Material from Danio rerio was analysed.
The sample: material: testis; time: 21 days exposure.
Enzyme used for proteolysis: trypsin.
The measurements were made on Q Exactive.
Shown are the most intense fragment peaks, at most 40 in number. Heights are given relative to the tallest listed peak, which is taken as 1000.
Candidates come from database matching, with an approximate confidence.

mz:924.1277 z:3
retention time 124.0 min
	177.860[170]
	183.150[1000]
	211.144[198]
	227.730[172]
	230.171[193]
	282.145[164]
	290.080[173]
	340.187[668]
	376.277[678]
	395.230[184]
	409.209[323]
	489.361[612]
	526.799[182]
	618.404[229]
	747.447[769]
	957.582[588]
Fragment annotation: y1 +K[+229.1629] 376.277, y2 +L 489.361, y3 +E 618.404, y4 +E 747.447, y6 +PI 957.582, b3 +[+42.0106]-AAP 282.145, b4 +I 395.230, internal PI-CO 183.150, internal PI 211.144, internal C[+57.0215]E 290.080, internal PIE 340.187, intact tag 230.171
Ranked matches:
#1 [+42.0106]-AAPIESLLNEIC[+57.0215]ESEDPIEELK[+229.1629] (prob. 90%)
Modified residues: acetylation on the N-terminus, carbamidomethylation on C12 and a TMT 6/10/11-plex tag on K22
Theoretical neutral mass: 2769.3833 Da
Matched intensity: 87%
Bond coverage: 7 of 21
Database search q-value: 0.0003
Observed mass: 2769.361 Da
Stretches of unproven order: A1-P3, E5-D16, P17-I18